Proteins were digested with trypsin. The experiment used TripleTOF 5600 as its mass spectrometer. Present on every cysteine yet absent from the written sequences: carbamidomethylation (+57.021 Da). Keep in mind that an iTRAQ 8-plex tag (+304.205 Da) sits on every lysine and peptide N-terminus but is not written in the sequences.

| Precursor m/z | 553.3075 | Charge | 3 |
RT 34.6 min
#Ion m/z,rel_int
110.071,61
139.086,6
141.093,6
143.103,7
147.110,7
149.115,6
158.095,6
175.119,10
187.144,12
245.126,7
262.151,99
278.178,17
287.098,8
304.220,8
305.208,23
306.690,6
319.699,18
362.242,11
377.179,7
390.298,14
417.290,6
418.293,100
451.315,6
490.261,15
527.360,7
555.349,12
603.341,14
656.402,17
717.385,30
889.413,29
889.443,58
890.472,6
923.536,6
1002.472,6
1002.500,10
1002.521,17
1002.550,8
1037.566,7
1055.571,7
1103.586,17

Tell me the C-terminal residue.
Arginine [R].

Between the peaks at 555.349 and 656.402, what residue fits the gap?
The two peaks differ by 101.053; this matches threonine (T), residue mass 101.048.

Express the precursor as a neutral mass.
Neutral mass: 1656.901 Da; formula: (m/z − 1.00728) × 3.

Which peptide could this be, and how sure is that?
1. LHTLGDNLLDSR (99%)

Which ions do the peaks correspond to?
175.12 = y1; 262.15 = y2; 377.18 = y3; 490.26 = y4; 603.34 = y5; 717.39 = y6; 889.44 = y8; 1002.52 = y9; 1103.59 = y10; 418.29 = b1; 555.35 = b2; 278.18 = b2 2+; 656.40 = b3; 1055.57 = b7; 158.10 = y1-NH3; 245.13 = y2-NH3; 319.70 = b3-H2O 2+; 923.54 = b6-H2O; 1037.57 = b7-H2O; 390.30 = a1; 527.36 = a2; 287.10 = internal GDN; 110.07 = imm H